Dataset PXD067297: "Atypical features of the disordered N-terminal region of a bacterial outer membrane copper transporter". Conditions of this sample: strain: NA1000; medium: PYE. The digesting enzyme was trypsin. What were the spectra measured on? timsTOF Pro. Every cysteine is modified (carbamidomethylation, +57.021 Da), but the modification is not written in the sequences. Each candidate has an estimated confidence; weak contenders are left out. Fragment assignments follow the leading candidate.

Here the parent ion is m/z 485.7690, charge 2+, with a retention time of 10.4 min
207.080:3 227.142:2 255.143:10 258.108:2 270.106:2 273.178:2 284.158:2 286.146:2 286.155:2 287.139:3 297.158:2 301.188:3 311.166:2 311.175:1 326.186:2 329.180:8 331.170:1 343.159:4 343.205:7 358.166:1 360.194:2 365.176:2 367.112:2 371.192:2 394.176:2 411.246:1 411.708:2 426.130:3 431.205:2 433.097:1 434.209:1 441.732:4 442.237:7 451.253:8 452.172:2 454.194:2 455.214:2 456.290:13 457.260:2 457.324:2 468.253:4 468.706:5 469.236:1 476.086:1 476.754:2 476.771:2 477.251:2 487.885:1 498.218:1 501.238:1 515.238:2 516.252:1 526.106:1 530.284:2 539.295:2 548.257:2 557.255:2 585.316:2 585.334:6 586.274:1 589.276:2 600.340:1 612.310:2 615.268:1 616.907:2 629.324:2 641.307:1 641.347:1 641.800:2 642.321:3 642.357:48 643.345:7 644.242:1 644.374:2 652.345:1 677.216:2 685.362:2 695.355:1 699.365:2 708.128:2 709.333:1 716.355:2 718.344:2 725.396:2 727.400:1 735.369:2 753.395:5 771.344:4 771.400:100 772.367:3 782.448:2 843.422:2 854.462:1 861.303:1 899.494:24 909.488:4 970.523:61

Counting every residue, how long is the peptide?
Residues: 9.

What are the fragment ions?
m/z 343.205: y(3)
m/z 456.290: y(4)
m/z 585.334: y(5)
m/z 642.357: y(6)
m/z 771.400: y(7)
m/z 899.494: y(8)
m/z 329.180: b(3)
m/z 515.238: b(5)
m/z 699.365: b(7)
m/z 255.143: y(2)-NH3
m/z 326.186: y(3)-NH3
m/z 753.395: y(7)-H2O
m/z 441.732: y(8)-NH3++
m/z 311.175: b(3)-H2O
m/z 498.218: b(5)-NH3
m/z 301.188: a(3)
m/z 476.771: prec-H2O++
m/z 477.251: prec-NH3++
m/z 970.523: prec
m/z 371.192: internal-GELA

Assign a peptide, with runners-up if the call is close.
AKEGELAPR, probability 99%

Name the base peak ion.
The ion y(7) accounts for m/z 771.400: the last 7 residues (EGELAPR), charge 1+.

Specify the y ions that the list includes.
y3, y4, y5, y6, y7 and y8.

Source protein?
Ribonuclease 3 (rnc, B8H627), residues 70 to 78.

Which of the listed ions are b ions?
b3, b5 and b7.